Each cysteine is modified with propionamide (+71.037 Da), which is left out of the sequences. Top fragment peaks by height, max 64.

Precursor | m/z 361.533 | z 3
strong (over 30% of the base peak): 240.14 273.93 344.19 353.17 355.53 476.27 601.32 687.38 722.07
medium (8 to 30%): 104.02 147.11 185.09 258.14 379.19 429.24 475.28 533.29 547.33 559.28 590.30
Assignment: QPAVPDAEKK
Confidence: 0.90
PTMs: none
Monoisotopic mass: 1081.5768 Da
Matched intensity: 43%
Bond coverage: 4 of 9
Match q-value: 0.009
From protein: Myosin-binding protein H (mybphb, A0A8C4IEE4)
Protein positions: 485-494
Species: Dicentrarchus labrax
Residues whose order the peaks leave open: Q1-P2, A3-V4, P5-D6, A7-K9
Explained peaks: 147.11: y(1), 344.19: y(6)^2, 355.53: p-H2O^3, 429.24: y(8)^2, 475.28: y(4), 590.30: b(6)-H2O, 687.38: y(6)

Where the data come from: Organism(s): Dicentrarchus labrax. The sample: run type: pooled QC. Protein cleavage by trypsin. Note that the instrument was TripleTOF 5600.